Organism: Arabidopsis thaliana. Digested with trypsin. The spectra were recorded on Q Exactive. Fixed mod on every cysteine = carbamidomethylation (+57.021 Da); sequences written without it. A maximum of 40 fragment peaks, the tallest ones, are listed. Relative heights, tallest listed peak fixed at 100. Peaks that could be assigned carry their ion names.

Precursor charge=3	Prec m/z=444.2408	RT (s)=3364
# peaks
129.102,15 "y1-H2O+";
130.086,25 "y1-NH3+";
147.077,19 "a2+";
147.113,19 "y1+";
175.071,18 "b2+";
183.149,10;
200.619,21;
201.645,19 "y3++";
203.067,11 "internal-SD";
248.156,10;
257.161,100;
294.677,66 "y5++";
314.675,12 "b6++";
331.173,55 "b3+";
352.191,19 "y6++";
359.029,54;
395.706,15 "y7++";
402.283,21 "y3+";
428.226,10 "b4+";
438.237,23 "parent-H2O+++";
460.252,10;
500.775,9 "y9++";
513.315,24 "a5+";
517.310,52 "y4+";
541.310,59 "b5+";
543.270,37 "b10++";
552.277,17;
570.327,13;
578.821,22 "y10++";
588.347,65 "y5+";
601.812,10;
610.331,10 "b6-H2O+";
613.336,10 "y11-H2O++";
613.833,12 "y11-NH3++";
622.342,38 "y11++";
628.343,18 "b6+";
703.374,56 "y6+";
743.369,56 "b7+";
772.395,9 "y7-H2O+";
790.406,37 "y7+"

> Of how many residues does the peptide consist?
Residues: 12.

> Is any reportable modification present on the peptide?
No, there is none to report.

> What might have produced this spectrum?
SSRPLSDADRVK (prob. 99%)

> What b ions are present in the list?
b2, b3, b4, b5, b6, b7 and b10.